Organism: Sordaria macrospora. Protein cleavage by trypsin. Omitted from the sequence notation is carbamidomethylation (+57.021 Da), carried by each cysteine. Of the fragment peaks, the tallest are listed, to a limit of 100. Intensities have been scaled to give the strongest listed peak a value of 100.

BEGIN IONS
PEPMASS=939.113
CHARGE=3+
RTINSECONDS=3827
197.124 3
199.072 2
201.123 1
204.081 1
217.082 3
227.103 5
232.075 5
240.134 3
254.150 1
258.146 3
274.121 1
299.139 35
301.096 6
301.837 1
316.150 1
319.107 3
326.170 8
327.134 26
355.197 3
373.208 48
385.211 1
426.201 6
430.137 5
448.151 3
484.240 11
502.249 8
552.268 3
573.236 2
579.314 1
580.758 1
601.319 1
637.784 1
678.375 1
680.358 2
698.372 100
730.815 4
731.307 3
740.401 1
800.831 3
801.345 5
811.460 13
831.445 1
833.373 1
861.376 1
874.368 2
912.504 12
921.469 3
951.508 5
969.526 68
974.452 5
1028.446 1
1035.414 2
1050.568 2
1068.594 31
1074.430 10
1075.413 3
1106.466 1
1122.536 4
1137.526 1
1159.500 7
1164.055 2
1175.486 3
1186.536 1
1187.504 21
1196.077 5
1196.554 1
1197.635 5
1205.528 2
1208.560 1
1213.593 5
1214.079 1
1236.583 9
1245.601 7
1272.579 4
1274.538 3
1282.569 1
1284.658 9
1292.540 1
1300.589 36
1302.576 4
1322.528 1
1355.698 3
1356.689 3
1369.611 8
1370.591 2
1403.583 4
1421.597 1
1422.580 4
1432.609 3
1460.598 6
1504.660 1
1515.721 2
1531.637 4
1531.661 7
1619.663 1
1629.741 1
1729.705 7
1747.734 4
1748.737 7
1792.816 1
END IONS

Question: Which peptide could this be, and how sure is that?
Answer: YYVM(ox)DDDRIICASEVGTIPVEPEK
Confidence: confident

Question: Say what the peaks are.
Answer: {"199.072": "internal SE-18", "204.081": "internal CA-28", "217.082": "internal SE", "227.103": "internal EP", "232.075": "internal CA", "258.146": "y2-18", "274.121": "internal IC", "299.139": "a2", "301.096": "internal CAS-18", "316.150": "internal SEV", "319.107": "internal CAS", "326.170": "internal PVE", "327.134": "b2", "355.197": "y3-18", "373.208": "y3", "426.201": "b3", "448.151": "internal CASE", "484.240": "y4-18", "502.249": "y4", "552.268": "internal PVEPE", "573.236": "b4", "601.319": "y5", "680.358": "y6-18", "698.372": "y6", "730.815": "b11(2+)", "811.460": "y7", "874.368": "b14(2+)", "912.504": "y8", "951.508": "y9-18", "969.526": "y9", "1068.594": "y10", "1074.430": "b8", "1187.504": "b9", "1197.635": "y11", "1236.583": "y22-17(2+)", "1282.569": "b10-18", "1284.658": "y12", "1300.589": "b10", "1355.698": "y13", "1515.721": "y14", "1531.661": "b12", "1729.705": "b14-18", "1747.734": "b14", "1748.737": "b14 isotope"}

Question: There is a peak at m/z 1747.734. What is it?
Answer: You are looking at b14 at m/z 1747.734, which corresponds to the first 14 residues (YYVMDDDRIICASE), charge 1+.

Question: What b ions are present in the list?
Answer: b2, b3, b4, b8, b9, b10, b11, b12 and b14.

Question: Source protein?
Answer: Glutamate synthase [NADH] (SMACR_02431, A0A8S8ZNE8), residues 422 to 445.